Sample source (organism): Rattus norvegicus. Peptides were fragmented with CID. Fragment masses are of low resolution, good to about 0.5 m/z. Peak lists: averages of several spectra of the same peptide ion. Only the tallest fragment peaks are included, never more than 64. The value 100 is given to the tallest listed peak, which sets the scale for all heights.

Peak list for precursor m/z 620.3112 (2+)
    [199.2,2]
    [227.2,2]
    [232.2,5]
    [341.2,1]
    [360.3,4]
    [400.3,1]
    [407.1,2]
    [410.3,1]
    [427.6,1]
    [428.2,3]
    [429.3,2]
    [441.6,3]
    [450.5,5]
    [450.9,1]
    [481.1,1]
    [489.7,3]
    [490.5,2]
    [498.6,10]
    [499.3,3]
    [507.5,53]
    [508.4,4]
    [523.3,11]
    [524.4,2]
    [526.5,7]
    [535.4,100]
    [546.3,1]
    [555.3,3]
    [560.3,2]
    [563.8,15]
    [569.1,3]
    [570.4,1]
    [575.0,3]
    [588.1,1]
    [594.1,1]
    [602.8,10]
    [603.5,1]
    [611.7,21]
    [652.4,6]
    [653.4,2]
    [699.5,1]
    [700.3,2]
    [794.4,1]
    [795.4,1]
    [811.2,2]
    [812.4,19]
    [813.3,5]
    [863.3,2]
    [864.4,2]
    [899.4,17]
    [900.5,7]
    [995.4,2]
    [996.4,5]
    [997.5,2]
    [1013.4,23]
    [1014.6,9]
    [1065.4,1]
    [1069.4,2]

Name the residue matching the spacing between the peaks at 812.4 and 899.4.
The difference is 87.0, which corresponds to serine (S), residue mass 87.0.

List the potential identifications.
LLNSC[Carbamidomethyl]EYKGR
Confidence: 99%

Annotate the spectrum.
a2 at 199.2; b2 at 227.2; y2 at 232.2; y3 at 360.3; b4 at 428.2; y8^2+ at 507.5; y4 at 523.3; y4 M+1 at 524.4; y9^2+ at 563.8; y5 at 652.4; y5 M+1 at 653.4; y6 at 812.4; y6 M+1 at 813.3; b7-NH3 at 863.3; y7 at 899.4; y7 M+1 at 900.5; y8-NH3 at 996.4; y8-NH3 M+1 at 997.5; y8 at 1013.4; y8 M+1 at 1014.6

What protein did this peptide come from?
T-kininogen 1 (Map1, P01048), residues 400 to 409 (other genes whose proteins hold it: 1).

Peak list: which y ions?
y2, y3, y4, y5, y6, y7, y8 and y9.

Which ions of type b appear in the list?
b2 and b4.